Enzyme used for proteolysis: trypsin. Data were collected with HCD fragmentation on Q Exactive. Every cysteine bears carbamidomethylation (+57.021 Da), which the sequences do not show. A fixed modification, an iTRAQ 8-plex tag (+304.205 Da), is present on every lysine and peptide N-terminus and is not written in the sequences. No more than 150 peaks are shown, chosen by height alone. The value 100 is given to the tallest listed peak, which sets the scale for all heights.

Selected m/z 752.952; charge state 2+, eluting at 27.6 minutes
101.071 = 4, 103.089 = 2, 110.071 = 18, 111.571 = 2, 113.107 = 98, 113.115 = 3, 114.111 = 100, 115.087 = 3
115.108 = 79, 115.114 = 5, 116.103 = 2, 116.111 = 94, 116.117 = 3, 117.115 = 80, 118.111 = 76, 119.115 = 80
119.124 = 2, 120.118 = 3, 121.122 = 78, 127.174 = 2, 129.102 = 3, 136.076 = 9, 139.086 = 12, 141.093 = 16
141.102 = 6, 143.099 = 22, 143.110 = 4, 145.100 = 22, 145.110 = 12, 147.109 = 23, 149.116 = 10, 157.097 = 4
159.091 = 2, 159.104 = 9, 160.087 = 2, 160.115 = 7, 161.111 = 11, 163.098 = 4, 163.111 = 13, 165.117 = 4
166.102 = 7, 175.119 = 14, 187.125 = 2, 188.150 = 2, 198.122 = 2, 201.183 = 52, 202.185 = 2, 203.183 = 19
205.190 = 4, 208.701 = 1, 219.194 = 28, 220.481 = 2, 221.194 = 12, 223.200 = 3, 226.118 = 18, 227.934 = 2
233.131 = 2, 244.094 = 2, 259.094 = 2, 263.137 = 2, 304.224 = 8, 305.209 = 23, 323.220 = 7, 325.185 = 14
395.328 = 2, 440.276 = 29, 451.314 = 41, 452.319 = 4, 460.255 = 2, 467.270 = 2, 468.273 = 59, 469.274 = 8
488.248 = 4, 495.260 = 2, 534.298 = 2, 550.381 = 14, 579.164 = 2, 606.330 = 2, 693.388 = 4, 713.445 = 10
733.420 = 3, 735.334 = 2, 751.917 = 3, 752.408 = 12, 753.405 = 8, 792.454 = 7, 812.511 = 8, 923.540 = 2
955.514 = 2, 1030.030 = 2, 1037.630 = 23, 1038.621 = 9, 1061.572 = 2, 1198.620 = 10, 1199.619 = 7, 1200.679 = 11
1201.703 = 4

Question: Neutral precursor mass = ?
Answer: The m/z less the proton mass (1.00728), all multiplied by 2, is 1503.889 Da.

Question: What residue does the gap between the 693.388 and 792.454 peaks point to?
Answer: Taking the difference yields 99.066, in agreement with valine (V), residue mass 99.068.

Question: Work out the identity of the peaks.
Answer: y1 at 451.314 | y2 at 550.381 | y3 at 713.445 | y4 at 812.511 | y6 at 1037.630 | b1 at 468.273 | b3 at 693.388 | b4 at 792.454 | b5 at 955.514 | y5-NH3 at 923.540 | a1 at 440.276 | internal PQV at 325.185 | internal PQVY at 488.248 | imm. Q at 101.071 | imm. Y at 136.076 | intact tag at 305.209 | tag reporter at 113.107 | tag reporter at 113.115 | tag reporter at 114.111 | tag reporter at 115.108 | tag reporter at 115.114 | tag reporter at 116.103 | tag reporter at 116.111 | tag reporter at 116.117 | tag reporter at 117.115 | tag reporter at 118.111 | tag reporter at 119.115 | tag reporter at 120.118 | tag reporter at 121.122 | y1 13C at 452.319 | b1 13C at 469.274

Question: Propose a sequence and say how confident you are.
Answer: {"YPQVYVK": "95%"}

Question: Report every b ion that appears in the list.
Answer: b1, b3, b4 and b5.

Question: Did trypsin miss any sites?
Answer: None were missed.

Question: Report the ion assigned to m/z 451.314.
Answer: m/z: 451.314 | Ion: y1 | Description: the last residue (K), charge 1+